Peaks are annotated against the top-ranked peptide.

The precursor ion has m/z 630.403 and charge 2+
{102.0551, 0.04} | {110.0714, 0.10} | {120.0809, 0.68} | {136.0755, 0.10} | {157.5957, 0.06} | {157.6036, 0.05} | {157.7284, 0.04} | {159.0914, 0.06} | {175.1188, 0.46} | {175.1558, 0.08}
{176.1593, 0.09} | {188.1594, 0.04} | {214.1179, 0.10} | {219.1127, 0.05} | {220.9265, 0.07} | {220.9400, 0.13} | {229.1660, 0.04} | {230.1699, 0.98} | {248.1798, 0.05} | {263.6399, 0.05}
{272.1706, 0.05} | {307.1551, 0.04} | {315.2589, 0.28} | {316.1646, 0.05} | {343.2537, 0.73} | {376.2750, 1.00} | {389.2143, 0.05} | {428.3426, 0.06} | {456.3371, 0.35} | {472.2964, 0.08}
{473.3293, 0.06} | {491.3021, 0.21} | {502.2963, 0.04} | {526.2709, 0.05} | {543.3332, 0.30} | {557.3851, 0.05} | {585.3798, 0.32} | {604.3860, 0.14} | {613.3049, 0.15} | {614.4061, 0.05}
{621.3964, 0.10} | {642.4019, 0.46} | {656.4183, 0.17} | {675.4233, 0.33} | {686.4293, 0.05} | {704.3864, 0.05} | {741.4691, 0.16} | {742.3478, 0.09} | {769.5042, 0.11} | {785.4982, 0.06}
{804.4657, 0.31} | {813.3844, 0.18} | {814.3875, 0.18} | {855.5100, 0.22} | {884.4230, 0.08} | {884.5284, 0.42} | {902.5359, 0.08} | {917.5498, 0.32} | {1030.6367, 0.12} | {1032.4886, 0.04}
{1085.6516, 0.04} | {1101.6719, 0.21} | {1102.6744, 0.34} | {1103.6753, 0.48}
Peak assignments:
- 102.0551: immonium E
- 230.1699: intact tag
- 315.2589: a1
- 343.2537: b1
- 376.2750: y1
- 428.3426: a2
- 456.3371: b2
- 491.3021: y2
- 557.3851: a3
- 585.3798: b3
- 604.3860: y3
- 621.3964: parent-H2O 2+
- 656.4183: b4
- 675.4233: y4
- 769.5042: b5
- 804.4657: y5
- 884.5284: b6
- 917.5498: y6
Suggested sequence: [TMT6plex]-LIEALDK[TMT6plex] [very high]
Mods: a TMT 6/10/11-plex tag on the N-terminus and a TMT 6/10/11-plex tag on K7; Chemical formula: C52[13C]8H104N10[15N]2O16; Monoisotopic mass: 1258.7902 Da; Explained intensity: 50%; Bond coverage: 6 of 6; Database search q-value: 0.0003; Protein match: Fe-S-containing hydro-lyase (DQK91_21625, A0A6P1ZAK1); Position in protein: 41-47; Taxon: Oceanidesulfovibrio marinus; Measured neutral mass: 1258.791 Da; Stretches of unproven order: none
Apparently also in the isolation window: [TMT6plex]-IEAVVNFAAESHVDR (3+, m/z 629.34): y1 175.1188, y3 389.2143, b2 472.2964, y4 526.2709, b3 543.3332, y5 613.3049, b4 642.4019, b5 741.4691, y6 742.3478, y7 813.3844, b6 855.5100, y8 884.4230

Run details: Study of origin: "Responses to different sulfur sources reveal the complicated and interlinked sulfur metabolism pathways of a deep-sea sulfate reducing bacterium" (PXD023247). The sample under study is from Oceanidesulfovibrio marinus. Proteins were digested with trypsin. Fragment spectra were generated by HCD and measured on Q Exactive Plus.